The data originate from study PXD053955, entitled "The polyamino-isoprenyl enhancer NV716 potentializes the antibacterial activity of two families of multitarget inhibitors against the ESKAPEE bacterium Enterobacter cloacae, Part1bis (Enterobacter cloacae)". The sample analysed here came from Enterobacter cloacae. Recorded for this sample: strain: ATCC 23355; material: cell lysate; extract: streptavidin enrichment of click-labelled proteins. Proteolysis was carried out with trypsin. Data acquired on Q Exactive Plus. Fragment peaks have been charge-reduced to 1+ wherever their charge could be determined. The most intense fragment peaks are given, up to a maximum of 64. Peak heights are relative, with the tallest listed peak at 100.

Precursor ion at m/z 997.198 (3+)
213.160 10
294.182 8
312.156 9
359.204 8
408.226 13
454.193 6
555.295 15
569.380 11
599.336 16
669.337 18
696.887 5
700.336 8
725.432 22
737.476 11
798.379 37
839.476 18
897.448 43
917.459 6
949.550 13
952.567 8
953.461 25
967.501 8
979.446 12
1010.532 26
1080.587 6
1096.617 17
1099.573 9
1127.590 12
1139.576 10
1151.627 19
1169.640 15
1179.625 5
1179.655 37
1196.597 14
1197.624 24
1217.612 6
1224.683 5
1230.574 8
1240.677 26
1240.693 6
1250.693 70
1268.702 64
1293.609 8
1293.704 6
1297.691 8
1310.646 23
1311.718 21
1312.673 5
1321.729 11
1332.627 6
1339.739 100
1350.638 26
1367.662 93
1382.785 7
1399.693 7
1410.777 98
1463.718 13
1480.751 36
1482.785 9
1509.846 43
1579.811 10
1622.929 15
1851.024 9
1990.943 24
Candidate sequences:
1. VLVTRPAPDFTAAAVLGNGEIVENFNFK - confident
PTMs: none
Molecular formula: C137H213N35O40
Share of listed intensity explained: 71%
Backbone bonds with an ion: 20 of 27
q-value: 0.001
Precursor neutral mass: 2988.572 Da
Peak annotations: y2 at 294.182; y3 at 408.226; y4 at 555.295; y5 at 669.337; y6 at 798.379; y7 at 897.448; y8 at 1010.532; y9 at 1139.576; y10 at 1196.597; y11 at 1310.646; y12 at 1367.662; y13 at 1480.751; y14 at 1579.811; b2 at 213.160; b5 at 569.380; b9 at 949.550; b10 at 1096.617; b11++ at 599.336; b12 at 1268.702; b13 at 1339.739; b14 at 1410.777; b15 at 1509.846; b16 at 1622.929; b19 at 1851.024; y11-NH3 at 1293.609; y12-NH3 at 1350.638; y13-NH3 at 1463.718; b11-H2O at 1179.655; b12-H2O at 1250.693; b13-H2O at 1321.729; b14-H2O++ at 696.887; a14 at 1382.785